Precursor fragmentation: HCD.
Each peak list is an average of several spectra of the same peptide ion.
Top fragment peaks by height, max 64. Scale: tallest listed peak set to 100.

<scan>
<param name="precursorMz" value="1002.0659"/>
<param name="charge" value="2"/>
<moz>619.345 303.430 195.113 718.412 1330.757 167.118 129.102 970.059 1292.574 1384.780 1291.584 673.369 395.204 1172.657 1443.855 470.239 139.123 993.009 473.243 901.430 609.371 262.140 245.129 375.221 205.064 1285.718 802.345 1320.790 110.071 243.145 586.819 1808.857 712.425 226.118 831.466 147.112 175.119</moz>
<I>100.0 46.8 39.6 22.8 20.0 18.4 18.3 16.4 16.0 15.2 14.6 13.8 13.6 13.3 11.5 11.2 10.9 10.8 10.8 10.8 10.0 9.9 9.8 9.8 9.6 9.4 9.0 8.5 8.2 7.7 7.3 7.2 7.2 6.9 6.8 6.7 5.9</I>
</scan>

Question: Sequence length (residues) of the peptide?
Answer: The peptide is 18 residues long.

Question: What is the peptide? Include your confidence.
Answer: GM[Oxidation]INKLSADLLIVPFIDK
Chance of being right: 0.99

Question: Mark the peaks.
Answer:
619.35,y5
718.41,y6
1330.76,y12
129.10,y1-18
970.06,prec-64^2
1384.78,b13
673.37,b6
1443.86,y13
473.24,internal PFID
609.37,b6-64
262.14,y2
245.13,internal PF
375.22,y3
205.06,b2
1285.72,b12
1320.79,b13-64
243.15,internal NK
586.82,b11^2
147.11,y1

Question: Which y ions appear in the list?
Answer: y1, y2, y3, y5, y6, y12 and y13.